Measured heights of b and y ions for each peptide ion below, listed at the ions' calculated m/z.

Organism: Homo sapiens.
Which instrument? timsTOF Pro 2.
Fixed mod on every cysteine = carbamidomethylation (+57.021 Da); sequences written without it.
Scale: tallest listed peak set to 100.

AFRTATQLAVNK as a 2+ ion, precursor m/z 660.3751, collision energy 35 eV
261.16 [44%](y2+) 375.21 [68%](b3+) 431.26 [91%](y4+) 544.35 [44%](y5+) 648.35 [31%](b6+) 672.40 [21%](y6+) 776.40 [58%](b7+) 889.49 [6%](b8+) 945.54 [58%](y9+) 960.53 [100%](b9+)
1059.59 [68%](b10+) 1173.64 [20%](b11+)

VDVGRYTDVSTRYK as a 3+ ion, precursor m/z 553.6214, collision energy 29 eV
215.10 [15%](b2+) 327.68 [20%](y5++) 377.22 [14%](y6++) 396.21 [3%](b7++) 434.73 [10%](y7++) 453.72 [14%](b8++) 466.28 [6%](y3+) 527.29 [14%](b5+) 566.79 [13%](y9++) 567.32 [24%](y4+)
644.84 [12%](y10++) 654.36 [68%](y5+) 673.35 [46%](y11++) 675.34 [22%](b12++) 690.36 [13%](b6+) 722.88 [25%](y12++) 753.43 [22%](y6+) 756.88 [12%](b13++) 780.39 [100%](y13++) 791.40 [11%](b7+)
868.45 [15%](y7+) 906.43 [23%](b8+) 969.50 [7%](y8+) 1005.50 [17%](b9+) 1132.56 [3%](y9+)

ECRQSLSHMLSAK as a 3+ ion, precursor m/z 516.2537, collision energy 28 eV
305.18 [41%](y3+) 343.69 [54%](y6++) 387.20 [87%](y7++) 418.27 [100%](y4+) 487.26 [62%](y9++) 499.73 [52%](b8++) 549.31 [51%](y5+) 551.29 [22%](y10++) 565.25 [68%](b9++) 621.79 [61%](b10++)
661.27 [24%](b5+) 665.31 [62%](b11++) 686.37 [48%](y6+) 700.82 [60%](b12++) 709.36 [51%](y12++) 773.40 [66%](y7+) 774.36 [38%](b6+) 861.39 [36%](b7+) 886.48 [12%](y8+)

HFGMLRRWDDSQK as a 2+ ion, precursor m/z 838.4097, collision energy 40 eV
362.20 [63%](y3+) 477.23 [100%](y4+) 592.26 [69%](y5+) 778.34 [38%](y6+) 898.48 [77%](b7+) 1199.59 [25%](b9+)

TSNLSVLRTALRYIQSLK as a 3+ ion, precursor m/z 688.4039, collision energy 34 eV
751.43 [18%](y6+) 780.98 [53%](y13++) 881.04 [85%](y15++) 902.51 [53%](b16++) 938.06 [100%](y16++) 959.05 [87%](b17++)

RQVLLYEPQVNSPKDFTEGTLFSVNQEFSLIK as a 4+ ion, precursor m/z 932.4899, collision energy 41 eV
460.31 [60%](y4+) 489.77 [56%](y8++) 497.32 [47%](b4+) 564.31 [63%](b9++) 582.82 [100%](y10++) 607.38 [48%](y5+) 610.40 [37%](b5+) 656.35 [67%](y11++) 670.87 [48%](b11++) 714.39 [17%](b12++)
736.42 [38%](y6+) 773.47 [62%](b6+) 856.45 [32%](y15++) 864.48 [38%](y7+) 884.47 [67%](b15++) 902.51 [40%](b7+) 958.01 [61%](b16++) 978.53 [44%](y8+) 980.51 [29%](y17++) 1008.53 [11%](b17++)
1073.05 [42%](b18++) 1077.59 [18%](y9+) 1101.56 [79%](b19++) 1102.07 [41%](y19++) 1127.62 [6%](b9+) 1152.09 [36%](b20++) 1164.63 [44%](y10+) 1194.11 [68%](y21++) 1208.63 [45%](b21++) 1226.69 [32%](b10+)
1282.16 [79%](b22++) 1311.69 [52%](y11+) 1427.76 [67%](b12+)

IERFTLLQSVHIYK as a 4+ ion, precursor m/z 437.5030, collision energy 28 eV
310.18 [30%](y2+) 324.18 [15%](b5++) 380.72 [44%](b6++) 399.24 [20%](b3+) 423.26 [29%](y3+) 437.26 [32%](b7++) 560.32 [34%](y4+) 647.35 [100%](b5+) 659.39 [15%](y5+) 746.42 [19%](y6+)
760.44 [35%](b6+) 873.52 [22%](b7+) 874.48 [11%](y7+) 987.56 [26%](y8+)